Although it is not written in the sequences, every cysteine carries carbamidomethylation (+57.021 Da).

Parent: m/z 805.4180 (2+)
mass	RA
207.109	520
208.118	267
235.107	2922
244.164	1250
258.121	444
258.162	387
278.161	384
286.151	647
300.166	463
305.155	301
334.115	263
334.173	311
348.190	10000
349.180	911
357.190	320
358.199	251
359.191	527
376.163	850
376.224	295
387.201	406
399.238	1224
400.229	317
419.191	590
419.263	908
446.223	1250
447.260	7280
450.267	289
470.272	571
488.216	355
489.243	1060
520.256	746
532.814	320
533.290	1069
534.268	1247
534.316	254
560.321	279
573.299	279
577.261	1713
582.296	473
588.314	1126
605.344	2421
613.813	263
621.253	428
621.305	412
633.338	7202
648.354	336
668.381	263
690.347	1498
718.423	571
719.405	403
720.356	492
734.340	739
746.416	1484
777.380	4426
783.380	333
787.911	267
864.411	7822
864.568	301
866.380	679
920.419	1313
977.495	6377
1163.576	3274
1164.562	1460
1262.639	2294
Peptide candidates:
- AYIVWISSIMSDPK (99%)
Formula: C75H116N16O21S; Calculated monoisotopic mass: 1608.8222 Da; Precursor error: -0.4 ppm; Intensity explained: 76%; Bonds covered: 11 of 13; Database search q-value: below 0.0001; Protein's organism: Saccharomyces cerevisiae; Observed mass: 1608.821 Da
Labelled peaks: b3+ at 348.19 | y8+ at 864.41 | b4+ at 447.26 | b5+ at 633.34 | y9+ at 977.50 | y7+ at 777.38 | y10+ at 1163.58 | b2+ at 235.11 | a5+ at 605.34 | y11+ at 1262.64 | y5+ at 577.26 | y6+ at 690.35 | b6+ at 746.42 | y2+ at 244.16 | y4+ at 446.22 | internal IVW at 399.24 | a4+ at 419.26 | internal SSIM at 419.19 | a6+ at 718.42 | y3+ at 359.19 | a2+ at 207.11 | y10++ at 582.30 | internal WIS at 387.20 | internal YIV at 376.22

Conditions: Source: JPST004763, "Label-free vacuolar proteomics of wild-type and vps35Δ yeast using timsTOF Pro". Species: Saccharomyces cerevisiae. Vacuoles were isolated from wild-type and vps35 deletion Saccharomyces cerevisiae grown to stationary phase and analysed by label-free proteomics. The aim was to identify retromer cargoes that accumulate in vacuoles when the retromer subunit Vps35 is missing. Conditions of this sample: strain: BY4741; material: isolated vacuoles; genotype: vps35 deletion; time: stationary phase. The sample was digested using trypsin. Measurements were performed with timsTOF Pro as the instrument.